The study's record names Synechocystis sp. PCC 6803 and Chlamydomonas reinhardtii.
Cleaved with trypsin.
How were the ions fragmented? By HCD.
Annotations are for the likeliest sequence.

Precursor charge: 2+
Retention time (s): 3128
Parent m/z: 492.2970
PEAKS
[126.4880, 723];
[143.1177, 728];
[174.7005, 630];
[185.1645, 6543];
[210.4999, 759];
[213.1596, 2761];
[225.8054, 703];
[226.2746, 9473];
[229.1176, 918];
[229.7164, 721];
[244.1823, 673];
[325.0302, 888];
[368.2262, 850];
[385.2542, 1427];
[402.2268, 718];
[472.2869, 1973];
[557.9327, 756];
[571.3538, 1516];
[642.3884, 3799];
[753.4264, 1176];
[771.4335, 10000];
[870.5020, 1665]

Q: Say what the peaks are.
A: 771.4335 = y7 | 185.1645 = a2 | 642.3884 = y6 | 213.1596 = b2 | 472.2869 = y4 | 870.5020 = y8 | 571.3538 = y5 | 385.2542 = y3 | 753.4264 = y7-18 | 229.1176 = int(VE) | 368.2262 = y3-17

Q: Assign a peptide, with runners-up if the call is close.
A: IVEAVSPLR (confidence 99%)

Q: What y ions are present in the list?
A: y3, y4, y5, y6, y7 and y8.

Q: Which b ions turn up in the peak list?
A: b2.